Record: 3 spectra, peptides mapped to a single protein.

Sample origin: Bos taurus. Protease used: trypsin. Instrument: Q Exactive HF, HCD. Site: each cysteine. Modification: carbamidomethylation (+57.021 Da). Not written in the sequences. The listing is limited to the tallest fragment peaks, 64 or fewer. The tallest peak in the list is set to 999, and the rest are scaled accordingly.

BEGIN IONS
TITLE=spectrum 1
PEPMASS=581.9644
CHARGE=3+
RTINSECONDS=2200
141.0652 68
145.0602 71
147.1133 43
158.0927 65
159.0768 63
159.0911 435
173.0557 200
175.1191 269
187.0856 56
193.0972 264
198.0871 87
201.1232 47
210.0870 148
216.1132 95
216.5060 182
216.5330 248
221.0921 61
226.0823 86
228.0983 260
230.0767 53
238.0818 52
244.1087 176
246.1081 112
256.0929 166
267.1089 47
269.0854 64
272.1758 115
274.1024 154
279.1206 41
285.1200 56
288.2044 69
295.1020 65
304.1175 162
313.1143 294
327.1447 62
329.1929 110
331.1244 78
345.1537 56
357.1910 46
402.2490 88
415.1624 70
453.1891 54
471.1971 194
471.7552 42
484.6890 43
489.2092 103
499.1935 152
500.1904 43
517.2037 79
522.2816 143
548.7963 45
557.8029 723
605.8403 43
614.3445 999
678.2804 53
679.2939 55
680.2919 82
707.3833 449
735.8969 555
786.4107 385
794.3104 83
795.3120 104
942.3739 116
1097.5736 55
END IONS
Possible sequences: {"DGTGWIATRPASEQVR": 0.99}
Fragment annotation:
614.3445,y11++
557.8029,y10++
735.8969,y13++
707.3833,y12++
159.0911,immonium W
786.4107,y7+
313.1143,b4-H2O+
175.1191,y1+
173.0557,b2+
244.1087,int(GW)
256.0929,b3-H2O+
274.1024,b3+
499.1935,b5-H2O+
522.2816,y9++
246.1081,a3+
329.1929,int(ATR)
489.2092,a5+
216.1132,int(GW-CO)
402.2490,y3+
517.2037,b5+
331.1244,b4+
145.0602,a2+
141.0652,int(GT-H2O)
158.0927,y1-NH3+
159.0768,int(GT)
327.1447,int(TGW-H2O)
345.1537,int(TGW)
1097.5736,y10-NH3+
357.1910,int(GWI)
548.7963,y10-H2O++
471.7552,y8++

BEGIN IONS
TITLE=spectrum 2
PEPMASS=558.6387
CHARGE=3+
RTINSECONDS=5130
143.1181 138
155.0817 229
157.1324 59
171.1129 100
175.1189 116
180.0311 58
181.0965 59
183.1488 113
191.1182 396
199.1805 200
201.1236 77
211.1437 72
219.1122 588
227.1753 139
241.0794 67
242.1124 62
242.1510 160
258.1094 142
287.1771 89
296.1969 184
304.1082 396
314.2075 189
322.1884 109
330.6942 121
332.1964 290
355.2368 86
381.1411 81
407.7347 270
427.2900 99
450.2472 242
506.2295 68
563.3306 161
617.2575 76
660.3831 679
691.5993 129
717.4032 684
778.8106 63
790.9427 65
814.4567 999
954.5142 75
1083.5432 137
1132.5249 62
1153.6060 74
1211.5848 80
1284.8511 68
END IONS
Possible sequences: {"FALLQEGTPGPLQFR": 0.99}
Fragment annotation:
814.4567,y7+
717.4032,y6+
660.3831,y5+
219.1122,b2+
191.1182,a2+
332.1964,b3+
407.7347,y7++
450.2472,y3+
155.0817,int(PG)
199.1805,int(LL-CO)
563.3306,y4+
242.1510,int(LQ)
258.1094,int(QE)
227.1753,int(LL)
330.6942,y5++
175.1189,y1+
183.1488,int(PL-CO)
322.1884,y2+
355.2368,int(LLQ)
954.5142,y9-H2O+
211.1437,int(PL)

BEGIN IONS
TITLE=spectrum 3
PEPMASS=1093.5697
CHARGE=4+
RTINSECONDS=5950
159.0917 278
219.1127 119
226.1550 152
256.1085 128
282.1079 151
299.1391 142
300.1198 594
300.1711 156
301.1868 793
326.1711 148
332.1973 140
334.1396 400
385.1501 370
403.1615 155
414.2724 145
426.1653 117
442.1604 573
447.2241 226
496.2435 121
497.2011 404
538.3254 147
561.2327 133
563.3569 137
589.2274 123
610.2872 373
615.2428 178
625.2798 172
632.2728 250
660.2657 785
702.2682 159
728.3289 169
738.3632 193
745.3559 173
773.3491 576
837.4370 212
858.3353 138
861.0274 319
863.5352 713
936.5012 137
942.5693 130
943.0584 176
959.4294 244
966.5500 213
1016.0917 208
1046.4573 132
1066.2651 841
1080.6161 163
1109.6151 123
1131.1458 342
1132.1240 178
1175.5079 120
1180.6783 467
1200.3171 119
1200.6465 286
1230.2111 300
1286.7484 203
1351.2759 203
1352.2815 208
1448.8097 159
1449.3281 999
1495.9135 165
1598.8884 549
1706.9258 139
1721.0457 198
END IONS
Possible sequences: {"YYDFAIWSEPSDPVELVVTEFYPKPTLLAHPGPVVLPGK": 0.99}
Fragment annotation:
1449.3281,y27++
1066.2651,y30+++
301.1868,y3+
660.2657,b5+
863.5352,y9+
300.1198,int(PSD)
773.3491,b6+
442.1604,b3+
1598.8884,y30++
1180.6783,y22++
497.2011,int(YDFA)
334.1396,int(DFA)
385.1501,int(WSE-H2O)
1131.1458,y21++
861.0274,y17++
1230.2111,y23++
1200.6465,y33+++ 13C
159.0917,immonium W
632.2728,a5+
959.4294,b7+
447.2241,int(DFAI)
966.5500,y27+++
1016.0917,y19++
1351.2759,y25++
1286.7484,y24++
1721.0457,y17+
745.3559,a6+
625.2798,int(PSDPVE)
1495.9135,y15+
1080.6161,y20++
300.1711,int(IW)
403.1615,int(WSE)
226.1550,int(PK)
282.1079,int(PSD-H2O)
326.1711,int(PVE)
538.3254,int(PVELV)
414.2724,y4+
299.1391,a2+
332.1973,int(FAI)
1706.9258,y32++
563.3569,int(PGPVVL)
561.2327,a4+
1046.4573,b8+
942.5693,y18++
589.2274,b4+
496.2435,int(PSDPV)
1175.5079,b9+
219.1127,int(FA)
1200.3171,y33+++
426.1653,int(YDF)

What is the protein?
Immunoglobulin superfamily member 1 (IGSF1, A0AAA9SNC4).

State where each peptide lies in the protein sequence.
DGTGWIATRPASEQVR (669-684), YYDFAIWSEPSDPVELVVTEFYPKPTLLAHPGPVVLPGK (893-931), FALLQEGTPGPLQFR (946-960).

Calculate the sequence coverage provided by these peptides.
70 of 1378 residues covered (5%).